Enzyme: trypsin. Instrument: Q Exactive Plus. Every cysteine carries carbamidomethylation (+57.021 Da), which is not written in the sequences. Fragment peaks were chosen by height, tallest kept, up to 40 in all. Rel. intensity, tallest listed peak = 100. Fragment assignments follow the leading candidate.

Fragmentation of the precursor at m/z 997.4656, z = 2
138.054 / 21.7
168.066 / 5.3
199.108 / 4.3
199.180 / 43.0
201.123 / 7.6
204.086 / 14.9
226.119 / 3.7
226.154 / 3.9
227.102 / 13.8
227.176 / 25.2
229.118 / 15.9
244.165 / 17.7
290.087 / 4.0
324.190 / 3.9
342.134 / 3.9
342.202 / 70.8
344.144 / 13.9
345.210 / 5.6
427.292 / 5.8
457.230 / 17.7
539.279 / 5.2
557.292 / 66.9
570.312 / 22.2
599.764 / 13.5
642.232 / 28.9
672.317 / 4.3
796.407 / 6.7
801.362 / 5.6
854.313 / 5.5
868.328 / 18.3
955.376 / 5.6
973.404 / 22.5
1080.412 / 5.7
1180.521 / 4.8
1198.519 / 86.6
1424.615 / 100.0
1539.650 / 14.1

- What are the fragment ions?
  244.165 (y2 +PK) | 345.210 (y3 +T) | 557.292 (y5 +PD) | 672.317 (y6 +D) | 801.362 (y7 +E) | 973.404 (y9 +GD) | 1198.519 (y11 +PQ) | 599.764 (y11 2+) | 1424.615 (y13 +PE) | 1539.650 (y14 +D) | 227.176 (b2 +LL) | 342.202 (b3 +D) | 570.312 (b5 +LD) | 796.407 (b7 +PE) | 226.154 (y2-H2O) | 539.279 (y5-H2O) | 324.190 (b3-H2O) | 199.180 (a2) | 199.108 (int TP) | 201.123 (int LD-CO) | 226.119 (int PQ) | 227.102 (int PE) | 229.118 (int LD) | 344.144 (int DLD) | 457.230 (int LDLD) | 642.232 (int PQGDED)

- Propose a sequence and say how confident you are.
  LLDLDPEPQGDEDPDTPK (almost certain)

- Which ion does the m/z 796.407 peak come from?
  The peak at m/z 796.407 belongs to b7, i.e. the first 7 residues (LLDLDPE), charge 1+.

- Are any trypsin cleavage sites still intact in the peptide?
  No missed cleavages.

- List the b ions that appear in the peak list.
  b2, b3, b5 and b7.

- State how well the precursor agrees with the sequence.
  The mass error is +0.1 ppm, as the calculated m/z is 997.4655.